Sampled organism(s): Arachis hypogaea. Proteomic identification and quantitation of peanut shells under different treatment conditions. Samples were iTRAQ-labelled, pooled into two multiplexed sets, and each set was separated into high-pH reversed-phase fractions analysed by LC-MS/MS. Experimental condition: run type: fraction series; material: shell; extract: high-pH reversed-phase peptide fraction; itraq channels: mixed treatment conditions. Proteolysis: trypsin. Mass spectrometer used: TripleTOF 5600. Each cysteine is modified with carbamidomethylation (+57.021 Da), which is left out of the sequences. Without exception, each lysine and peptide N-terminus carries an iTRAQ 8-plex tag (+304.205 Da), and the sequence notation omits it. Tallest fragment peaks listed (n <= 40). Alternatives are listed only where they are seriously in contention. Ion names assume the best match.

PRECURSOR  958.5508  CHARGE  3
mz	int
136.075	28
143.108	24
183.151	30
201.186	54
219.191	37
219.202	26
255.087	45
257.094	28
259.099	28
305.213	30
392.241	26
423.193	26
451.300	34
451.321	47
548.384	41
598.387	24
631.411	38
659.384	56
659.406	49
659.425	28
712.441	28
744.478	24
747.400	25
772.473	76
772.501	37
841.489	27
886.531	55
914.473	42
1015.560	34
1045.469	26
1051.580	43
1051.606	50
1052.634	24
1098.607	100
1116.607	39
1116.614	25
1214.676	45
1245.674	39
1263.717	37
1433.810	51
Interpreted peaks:
- 136.08: immonium Y
- 305.21: whole tag
- 392.24: b1
- 451.32: y1
- 598.39: y2
- 631.41: a4
- 659.41: b4
- 712.44: y3
- 772.50: b5
- 841.49: y4
- 886.53: b6
- 1015.56: b7
- 1051.58: y15++
- 1051.61: y6
- 1098.61: b8-H2O
- 1116.61: b8
- 1214.68: y7
- 1245.67: b9-H2O
- 1433.81: b11
Match: SGPLLNETFLGLLYPIENFK - firm
Modified residues: only the fixed ones; Monoisotopic mass: 2872.6200 Da; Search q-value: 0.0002; Measured neutral mass: 2872.631 Da